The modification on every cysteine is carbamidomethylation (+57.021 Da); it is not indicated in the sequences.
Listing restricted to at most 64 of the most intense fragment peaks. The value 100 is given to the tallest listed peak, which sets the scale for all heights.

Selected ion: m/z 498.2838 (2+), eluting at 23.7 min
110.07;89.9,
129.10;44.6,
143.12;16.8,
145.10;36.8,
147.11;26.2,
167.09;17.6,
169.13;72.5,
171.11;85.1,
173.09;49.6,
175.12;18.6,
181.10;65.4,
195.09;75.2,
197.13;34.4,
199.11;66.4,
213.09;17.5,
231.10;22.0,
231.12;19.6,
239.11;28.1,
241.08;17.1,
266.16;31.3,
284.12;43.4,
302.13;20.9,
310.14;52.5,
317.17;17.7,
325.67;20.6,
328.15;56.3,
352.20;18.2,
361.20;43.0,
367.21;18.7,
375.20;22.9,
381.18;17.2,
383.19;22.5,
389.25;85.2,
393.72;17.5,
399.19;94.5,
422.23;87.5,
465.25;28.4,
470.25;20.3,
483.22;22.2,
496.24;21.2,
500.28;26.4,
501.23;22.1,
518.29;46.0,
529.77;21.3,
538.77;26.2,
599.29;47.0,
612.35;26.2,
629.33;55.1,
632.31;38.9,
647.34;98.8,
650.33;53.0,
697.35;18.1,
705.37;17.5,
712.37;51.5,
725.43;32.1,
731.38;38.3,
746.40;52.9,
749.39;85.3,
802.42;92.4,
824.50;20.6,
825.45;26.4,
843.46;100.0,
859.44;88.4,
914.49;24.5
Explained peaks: y1 = 175.12, y4 = 470.25, y5 = 599.29, y6 = 712.37, y7 = 825.45, b2 = 171.11, a2 = 143.12, H immonium = 110.07
Candidates:
* VAIIEASHR (90%)
Modified residues: none | Calculated mass: 994.5560 Da | Mass error: -2.9 ppm | Intensity explained: 13% | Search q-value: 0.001 | Protein: Glutathione reductase (A0A0F7SQZ4) | Species: Phaffia rhodozyma | Order not fixed by the main ion series: V1-A2, A6-H8

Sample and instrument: This sample is of Phaffia rhodozyma origin. Sample conditions: strain: CBS 6938; material: cells; time: 12 h culture; extract: K-ε-GG ubiquitin remnant peptide enrichment. Proteins were cut into peptides with trypsin. MS/MS on Q Exactive HF-X, fragmentation by HCD.